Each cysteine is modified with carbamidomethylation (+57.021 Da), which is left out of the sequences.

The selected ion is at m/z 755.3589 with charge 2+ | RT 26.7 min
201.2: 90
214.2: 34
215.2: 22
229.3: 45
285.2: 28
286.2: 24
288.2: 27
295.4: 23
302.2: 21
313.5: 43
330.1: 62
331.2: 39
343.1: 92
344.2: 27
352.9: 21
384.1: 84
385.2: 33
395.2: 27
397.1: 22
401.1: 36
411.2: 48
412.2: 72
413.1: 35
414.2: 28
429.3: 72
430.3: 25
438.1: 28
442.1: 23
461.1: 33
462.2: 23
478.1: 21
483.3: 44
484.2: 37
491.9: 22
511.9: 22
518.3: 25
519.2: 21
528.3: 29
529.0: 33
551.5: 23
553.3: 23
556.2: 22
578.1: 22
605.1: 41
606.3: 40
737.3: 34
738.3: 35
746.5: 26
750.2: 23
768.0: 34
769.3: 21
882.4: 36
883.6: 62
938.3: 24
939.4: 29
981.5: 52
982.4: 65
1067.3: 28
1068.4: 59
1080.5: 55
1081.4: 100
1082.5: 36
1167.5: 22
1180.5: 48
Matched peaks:
302.2,a4
330.1,b4
411.2,b5-H2O
412.2,b5-NH3
429.3,b5
430.3,b5 isotope
442.1,y8++
462.2,y4
491.9,y9++
519.2,y5
528.3,b6
606.3,y6
746.5,prec-H2O++
769.3,y7
982.4,y9
1081.4,y10
1082.5,y10 isotope
1180.5,y11
Interpretation: SGANVVVNYSGN[Deamidated]EAK - low; else SGANVVVN[Deamidated]YSGNEAK - very low

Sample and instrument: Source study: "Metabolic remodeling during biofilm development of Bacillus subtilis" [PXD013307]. Derived from Bacillus subtilis subsp. subtilis NCIB 3610 = ATCC 6051 = DSM 10. The sample: strain: NCIB 3610; material: pellicle biofilm cells; time: 32 h. Proteins were proteolysed with trypsin. The peptide ions were fragmented by HCD. The fragment scans are low resolution (about ±0.5 m/z).